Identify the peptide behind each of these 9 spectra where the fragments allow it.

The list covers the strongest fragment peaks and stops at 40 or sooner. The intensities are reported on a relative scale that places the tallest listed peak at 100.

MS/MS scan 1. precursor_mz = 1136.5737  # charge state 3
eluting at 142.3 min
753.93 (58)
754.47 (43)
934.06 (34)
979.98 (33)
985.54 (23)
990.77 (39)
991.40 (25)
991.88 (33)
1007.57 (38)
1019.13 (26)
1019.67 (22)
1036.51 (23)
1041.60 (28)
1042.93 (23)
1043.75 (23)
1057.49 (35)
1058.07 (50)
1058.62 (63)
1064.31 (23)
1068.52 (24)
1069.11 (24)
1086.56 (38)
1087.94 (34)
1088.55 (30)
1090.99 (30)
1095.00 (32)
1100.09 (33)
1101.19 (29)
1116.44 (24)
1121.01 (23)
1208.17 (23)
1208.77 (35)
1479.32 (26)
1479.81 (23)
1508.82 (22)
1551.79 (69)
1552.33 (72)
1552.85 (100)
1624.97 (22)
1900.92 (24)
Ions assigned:
m/z 1208.77: y9
m/z 1057.49: y17^2
m/z 1508.82: y25^2
m/z 753.93: b11^2
m/z 934.06: b14^2 +NFV
m/z 1007.57: b15^2 +F
m/z 1036.51: b16^2 +G
m/z 1208.17: b20^2
m/z 1479.32: b25^2
Proposed sequence: [iTRAQ8plex]-SGPFGQIFRPDNFVFGQ[Deamidated]SGAGNNWAK[iTRAQ8plex]
Confidence: speculative
Alternatives: [iTRAQ8plex]-SGPFGQIFRPDN[Deamidated]FVFGQSGAGNNWAK[iTRAQ8plex] - speculative
The site of the modification is ambiguous.

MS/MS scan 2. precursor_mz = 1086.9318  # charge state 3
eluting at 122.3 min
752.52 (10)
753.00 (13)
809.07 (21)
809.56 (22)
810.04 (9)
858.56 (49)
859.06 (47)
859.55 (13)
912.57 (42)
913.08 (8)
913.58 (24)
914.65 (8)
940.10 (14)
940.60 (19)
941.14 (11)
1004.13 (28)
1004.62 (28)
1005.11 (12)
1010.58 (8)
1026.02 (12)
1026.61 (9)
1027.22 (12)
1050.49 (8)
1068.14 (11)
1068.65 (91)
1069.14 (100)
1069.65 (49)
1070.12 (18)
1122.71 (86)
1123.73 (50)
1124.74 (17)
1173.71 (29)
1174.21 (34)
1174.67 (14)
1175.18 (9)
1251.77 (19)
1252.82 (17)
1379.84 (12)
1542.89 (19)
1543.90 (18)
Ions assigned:
m/z 912.57: y8
m/z 1122.71: y10 +PI
m/z 1251.77: y11 +E
m/z 1379.84: y12 +Q
m/z 1542.89: y13 +Y
m/z 752.52: b7^2
m/z 809.07: b8^2 +L
m/z 858.56: b9^2 +V
m/z 940.10: b10^2 +Y
m/z 1004.13: b11^2 +Q
m/z 1068.65: b12^2 +E
m/z 1173.71: b14^2 +PI
m/z 1123.73: y10 M+1
m/z 1252.82: y11 M+1
m/z 1543.90: y13 M+1
Proposed sequence: [iTRAQ8plex]-K[iTRAQ8plex]LAQQYYLVYQEPIPTAQLVQR picked at isotope +1
Confidence: speculative
Alternatives: [iTRAQ8plex]-K[iTRAQ8plex]LAQ[Deamidated]QYYLVYQEPIPTAQLVQR - speculative; [iTRAQ8plex]-K[iTRAQ8plex]LAQQ[Deamidated]YYLVYQEPIPTAQLVQR - speculative

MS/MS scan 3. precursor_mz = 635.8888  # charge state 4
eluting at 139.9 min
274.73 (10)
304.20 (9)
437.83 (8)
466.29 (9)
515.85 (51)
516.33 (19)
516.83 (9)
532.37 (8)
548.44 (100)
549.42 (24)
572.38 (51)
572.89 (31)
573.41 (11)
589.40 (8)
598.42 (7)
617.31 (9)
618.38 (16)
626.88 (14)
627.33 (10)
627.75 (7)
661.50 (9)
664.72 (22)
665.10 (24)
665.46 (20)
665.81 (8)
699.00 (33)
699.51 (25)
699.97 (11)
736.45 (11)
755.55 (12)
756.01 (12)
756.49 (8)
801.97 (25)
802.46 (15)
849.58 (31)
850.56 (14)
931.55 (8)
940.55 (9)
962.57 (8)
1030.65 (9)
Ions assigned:
m/z 548.44: y2 +PK[iTRAQ8plex]
m/z 274.73: y2^2
m/z 661.50: y3 +L
m/z 699.51: y10^2
m/z 756.01: y11^2 +L
m/z 962.57: y16^2
m/z 618.38: b3 +[iTRAQ8plex]-VTI
m/z 931.55: b7
m/z 1030.65: b8 +V
m/z 515.85: b8^2
m/z 572.38: b9^2 +L
m/z 940.55: b16^2
m/z 549.42: y2 M+1
Proposed sequence: [iTRAQ8plex]-VTIAQGGVLPN[Deamidated]IQAVLLPK[iTRAQ8plex]
Confidence: tentative
Alternatives: [iTRAQ8plex]-VTIAQGGVLPNIQ[Deamidated]AVLLPK[iTRAQ8plex] - speculative; [iTRAQ8plex]-VTIAQGGVLPNIQAVLLPK[iTRAQ8plex] picked at isotope +1 - speculative

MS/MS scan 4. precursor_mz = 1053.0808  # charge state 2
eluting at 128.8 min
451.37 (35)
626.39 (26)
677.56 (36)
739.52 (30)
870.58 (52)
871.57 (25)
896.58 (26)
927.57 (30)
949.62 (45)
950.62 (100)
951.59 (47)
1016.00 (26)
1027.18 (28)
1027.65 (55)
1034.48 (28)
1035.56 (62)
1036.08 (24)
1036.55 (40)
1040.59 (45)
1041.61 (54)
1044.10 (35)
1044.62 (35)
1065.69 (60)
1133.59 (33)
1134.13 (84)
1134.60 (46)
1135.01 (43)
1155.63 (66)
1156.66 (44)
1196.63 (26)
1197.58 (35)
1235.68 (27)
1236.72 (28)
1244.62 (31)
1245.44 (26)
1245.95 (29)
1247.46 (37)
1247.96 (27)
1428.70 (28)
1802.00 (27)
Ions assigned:
m/z 451.37: y1 +K[iTRAQ8plex]
m/z 677.56: y3 +LL
m/z 950.62: y6 +SAD
m/z 1065.69: y7 +N[Deamidated]
m/z 1235.68: y9 +GL
m/z 626.39: b3 +[iTRAQ8plex]-SAY
m/z 739.52: b4 +L
m/z 870.58: b5 +M
m/z 927.57: b6 +G
m/z 1040.59: b7 +L
m/z 1155.63: b8 +N[Deamidated]
m/z 1428.70: b11 +SAD
m/z 1044.10: p-18^2
m/z 871.57: b5 M+1
m/z 951.59: y6 M+1
m/z 1156.66: b8 M+1
Proposed sequence: [iTRAQ8plex]-SAYLMGLN[Deamidated]SADLLK[iTRAQ8plex]
Confidence: firm
Backbone bonds with an ion: 8 of 13
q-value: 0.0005

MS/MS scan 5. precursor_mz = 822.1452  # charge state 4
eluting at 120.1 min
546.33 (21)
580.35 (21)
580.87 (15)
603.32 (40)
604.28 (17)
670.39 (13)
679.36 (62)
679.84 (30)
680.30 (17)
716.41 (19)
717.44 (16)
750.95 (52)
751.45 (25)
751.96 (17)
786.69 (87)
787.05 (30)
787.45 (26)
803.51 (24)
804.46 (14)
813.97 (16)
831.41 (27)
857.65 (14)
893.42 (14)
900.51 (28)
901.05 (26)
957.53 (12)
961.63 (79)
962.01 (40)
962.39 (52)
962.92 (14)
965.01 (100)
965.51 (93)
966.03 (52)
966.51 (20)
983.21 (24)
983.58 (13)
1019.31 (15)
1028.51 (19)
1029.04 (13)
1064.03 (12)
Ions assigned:
m/z 546.33: y6
m/z 603.32: y7 +G
m/z 716.41: y8 +L
m/z 831.41: y9 +D
m/z 679.36: y15^2
m/z 893.42: y19^2
m/z 1028.51: y22^2 +GGR
m/z 1064.03: y23^2 +A
m/z 750.95: b12^2
m/z 900.51: b15^2 +PAM
m/z 965.01: b16^2 +E
m/z 670.39: y15-18^2 or b4-18
m/z 604.28: y7 M+1
Proposed sequence: [iTRAQ8plex]-LQAALDNEAGGRPAMEPGN[Deamidated]GSLDLGGDAAGR
Confidence: fair

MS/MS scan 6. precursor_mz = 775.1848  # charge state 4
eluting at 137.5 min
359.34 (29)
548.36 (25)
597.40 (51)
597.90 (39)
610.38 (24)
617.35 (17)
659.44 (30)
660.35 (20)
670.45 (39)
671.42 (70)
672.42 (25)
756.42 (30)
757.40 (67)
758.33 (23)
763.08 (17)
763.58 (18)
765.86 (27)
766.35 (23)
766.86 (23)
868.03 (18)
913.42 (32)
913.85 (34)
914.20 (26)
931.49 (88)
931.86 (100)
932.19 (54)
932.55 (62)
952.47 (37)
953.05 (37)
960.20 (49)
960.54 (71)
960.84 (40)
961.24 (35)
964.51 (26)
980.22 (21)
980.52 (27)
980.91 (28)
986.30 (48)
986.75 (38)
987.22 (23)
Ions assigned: no assignments
Proposed sequence: unknown

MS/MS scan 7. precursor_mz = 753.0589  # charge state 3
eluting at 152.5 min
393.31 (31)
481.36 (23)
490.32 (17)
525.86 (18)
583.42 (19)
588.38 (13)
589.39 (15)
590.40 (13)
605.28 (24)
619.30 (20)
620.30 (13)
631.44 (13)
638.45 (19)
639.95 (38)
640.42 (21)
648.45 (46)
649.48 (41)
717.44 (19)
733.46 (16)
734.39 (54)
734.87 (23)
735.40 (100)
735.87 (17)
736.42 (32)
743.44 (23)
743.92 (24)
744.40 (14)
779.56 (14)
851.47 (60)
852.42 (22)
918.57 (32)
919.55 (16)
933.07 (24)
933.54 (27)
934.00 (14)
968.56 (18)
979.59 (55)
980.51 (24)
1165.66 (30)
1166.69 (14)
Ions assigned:
m/z 393.31: y3 +AFR
m/z 736.42: y6 +DEV
m/z 851.47: y7 +N[Deamidated]
m/z 490.32: y8^2 +Q
m/z 779.56: b4
m/z 1165.66: b8
m/z 583.42: b8^2
m/z 933.07: b14^2
m/z 968.56: b15^2 +A
m/z 918.57: y16-18^2
m/z 639.95: y11^2 or b9^2
m/z 979.59: b6 or y8
m/z 852.42: y7 M+1
m/z 1166.69: b8 M+1
Proposed sequence: [iTRAQ8plex]-VFEVSLADLQN[Deamidated]DEVAFR
Confidence: tentative

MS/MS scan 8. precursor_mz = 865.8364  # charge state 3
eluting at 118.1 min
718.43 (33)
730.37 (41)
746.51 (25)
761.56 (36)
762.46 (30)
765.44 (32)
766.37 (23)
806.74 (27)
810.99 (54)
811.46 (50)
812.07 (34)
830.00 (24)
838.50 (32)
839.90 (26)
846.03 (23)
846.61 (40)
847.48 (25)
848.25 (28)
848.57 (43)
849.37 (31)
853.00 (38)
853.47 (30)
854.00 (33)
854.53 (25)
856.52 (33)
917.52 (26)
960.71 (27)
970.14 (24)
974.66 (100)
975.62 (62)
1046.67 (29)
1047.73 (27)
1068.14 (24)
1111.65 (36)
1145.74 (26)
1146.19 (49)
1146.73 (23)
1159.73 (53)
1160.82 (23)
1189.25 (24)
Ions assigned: no assignments
Proposed sequence: not identified

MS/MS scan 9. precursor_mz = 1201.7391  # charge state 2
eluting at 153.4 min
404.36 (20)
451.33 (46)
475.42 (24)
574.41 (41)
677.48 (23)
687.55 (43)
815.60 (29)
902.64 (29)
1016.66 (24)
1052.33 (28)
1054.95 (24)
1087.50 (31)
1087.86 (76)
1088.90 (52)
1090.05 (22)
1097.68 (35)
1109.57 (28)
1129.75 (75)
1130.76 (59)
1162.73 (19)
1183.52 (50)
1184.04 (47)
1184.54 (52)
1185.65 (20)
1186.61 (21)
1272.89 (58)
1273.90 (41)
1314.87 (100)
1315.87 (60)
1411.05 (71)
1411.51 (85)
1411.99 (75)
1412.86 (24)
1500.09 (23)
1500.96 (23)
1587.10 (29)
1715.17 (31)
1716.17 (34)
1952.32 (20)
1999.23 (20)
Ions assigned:
m/z 451.33: y1 +K[iTRAQ8plex]
m/z 677.48: y3 +LL
m/z 1087.86: y7
m/z 1273.90: y9 +GQ[Deamidated]
m/z 1500.96: y12 +GGI
m/z 1999.23: y18
m/z 404.36: b1 +[iTRAQ8plex]-V
m/z 475.42: b2 +A
m/z 574.41: b3 +V
m/z 687.55: b4 +L
m/z 815.60: b6 +GA
m/z 902.64: b7 +S
m/z 1016.66: b9 +GG
m/z 1129.75: b10 +I
m/z 1186.61: b11 +G
m/z 1952.32: b18
m/z 1088.90: y7 M+1
m/z 1130.76: b10 M+1
Proposed sequence: [iTRAQ8plex]-VAVLGASGGIGQ[Deamidated]PLSLLLK[iTRAQ8plex]
Confidence: tentative
Alternatives: [iTRAQ8plex]-VAVLGASGGIGQPLSLLLK[iTRAQ8plex] picked at isotope +1 - speculative
The 1 Da shift has two readings: isotope or deamidation.

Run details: The sample derives from Rattus norvegicus. Affinity purification of Flag-tagged MEF2A from primary neonatal rat cardiomyocytes was used to define the MEF2A interactome. Sample conditions: strain: Sprague Dawley; material: primary neonatal cardiomyocytes; treatment: anti-Flag immunoprecipitation; medium: DMEM/F12 with 10% fetal bovine serum; mixed conditions: 3 Flag-MEF2A transfected and 3 non-transfected control IPs. The digestion used trypsin. Instrument: Orbitrap Fusion, CID. MS2 resolution: low (0.5 m/z tolerance).